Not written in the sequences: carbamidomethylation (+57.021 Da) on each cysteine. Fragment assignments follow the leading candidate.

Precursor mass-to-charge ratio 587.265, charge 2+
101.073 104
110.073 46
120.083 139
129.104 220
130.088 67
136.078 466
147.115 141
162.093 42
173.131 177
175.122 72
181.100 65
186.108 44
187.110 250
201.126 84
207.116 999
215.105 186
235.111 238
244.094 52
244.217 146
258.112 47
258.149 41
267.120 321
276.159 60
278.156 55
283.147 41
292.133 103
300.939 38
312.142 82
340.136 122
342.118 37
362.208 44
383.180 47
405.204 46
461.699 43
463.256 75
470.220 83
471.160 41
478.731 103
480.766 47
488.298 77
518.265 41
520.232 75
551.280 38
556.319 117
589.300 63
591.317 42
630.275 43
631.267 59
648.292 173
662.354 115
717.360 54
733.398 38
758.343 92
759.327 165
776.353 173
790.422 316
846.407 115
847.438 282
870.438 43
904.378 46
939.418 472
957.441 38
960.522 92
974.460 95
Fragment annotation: 147.12 [y1 +K], 276.16 [y2 +E], 405.20 [y3 +E], 520.23 [y4 +D], 648.29 [y5 +Q], 776.35 [y6 +Q], 939.42 [y7 +Y], 235.11 [b2 +SF], 129.10 [y1-18], 130.09 [y1-17], 258.15 [y2-18], 630.28 [y5-18], 631.27 [y5-17], 758.34 [y6-18], 759.33 [y6-17], 461.70 [y7-17^2], 207.12 [a2], 244.09 [internal QD], 292.13 [internal YQ], 101.07 [immonium Q], 120.08 [immonium F], 136.08 [immonium Y]
Putative peptide: SFYQQDEEK
Match confidence: 99%
Other contenders: n/a
Modifications: none
Calculated monoisotopic mass: 1172.4986 Da
Matched intensity: 50%
Bond coverage: 7 of 8
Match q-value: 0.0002
Order taken from the database: S1-F2
Further peaks fit a co-eluting peptide: DVIGQAQTGTGK (2+, m/z 587.82): 215.11 [b2], 362.21 [y4], 463.26 [y5], 591.32 [y6], 662.35 [y7], 847.44 [y9], 870.44 [b9], 960.52 [y10]

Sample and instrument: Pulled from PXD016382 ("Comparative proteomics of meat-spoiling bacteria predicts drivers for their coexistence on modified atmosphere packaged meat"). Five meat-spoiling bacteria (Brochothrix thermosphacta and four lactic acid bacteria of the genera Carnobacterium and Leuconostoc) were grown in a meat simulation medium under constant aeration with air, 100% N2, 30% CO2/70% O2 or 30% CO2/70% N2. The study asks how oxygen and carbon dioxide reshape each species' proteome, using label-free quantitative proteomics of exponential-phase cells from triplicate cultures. Recorded for this sample: material: bacterial cells; medium: meat simulation medium; time: exponential growth phase. Digestion was done with trypsin. MS/MS on Q Exactive HF-X, fragmentation by HCD.